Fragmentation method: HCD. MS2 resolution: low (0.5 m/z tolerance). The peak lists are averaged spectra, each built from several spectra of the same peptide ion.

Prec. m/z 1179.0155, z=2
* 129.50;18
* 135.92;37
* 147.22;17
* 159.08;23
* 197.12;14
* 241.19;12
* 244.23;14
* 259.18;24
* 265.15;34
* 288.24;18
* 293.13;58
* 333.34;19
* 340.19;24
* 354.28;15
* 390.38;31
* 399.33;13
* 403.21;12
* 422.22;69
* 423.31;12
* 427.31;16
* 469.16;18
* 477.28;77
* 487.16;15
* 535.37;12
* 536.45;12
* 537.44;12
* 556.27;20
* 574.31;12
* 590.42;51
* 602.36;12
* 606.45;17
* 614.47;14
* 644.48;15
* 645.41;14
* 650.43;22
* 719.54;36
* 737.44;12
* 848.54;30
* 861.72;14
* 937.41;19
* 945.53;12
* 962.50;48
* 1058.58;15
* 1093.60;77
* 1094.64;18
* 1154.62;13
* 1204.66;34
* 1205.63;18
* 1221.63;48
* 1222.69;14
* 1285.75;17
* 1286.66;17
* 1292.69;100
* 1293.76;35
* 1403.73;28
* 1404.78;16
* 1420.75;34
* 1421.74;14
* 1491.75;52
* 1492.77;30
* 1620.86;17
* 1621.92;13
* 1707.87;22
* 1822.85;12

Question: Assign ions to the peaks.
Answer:
mz,ion
147.22,y1
159.08,immonium W
265.15,a2
293.13,b2
333.34,y2
390.38,y3
422.22,b3
423.31,b3 isotope
477.28,y4
535.37,b4
590.42,y5
602.36,y10-H2O++
650.43,b5
719.54,y6
737.44,b6
848.54,y7
937.41,b8
945.53,y8-NH3
962.50,y8
1093.60,y9
1094.64,y9 isotope
1204.66,y10-NH3
1205.63,y10-NH3 isotope
1221.63,y10
1222.69,y10 isotope
1292.69,y11
1293.76,y11 isotope
1403.73,y12-NH3
1404.78,y12-NH3 isotope
1420.75,y12
1421.74,y12 isotope
1491.75,y13
1492.77,y13 isotope
1620.86,y14
1621.92,y14 isotope
1707.87,y15
1822.85,y16

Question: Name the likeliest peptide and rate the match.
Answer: YEELDSEAQAQMNEELSGWK
Certainty: 99%
Next best: none in contention

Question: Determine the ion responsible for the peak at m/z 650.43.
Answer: The ion observed at m/z 650.43 is b5. It represents the first 5 residues (YEELD), charge 1+.

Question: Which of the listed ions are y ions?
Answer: y1, y2, y3, y4, y5, y6, y7, y8, y9, y10, y11, y12, y13, y14, y15 and y16.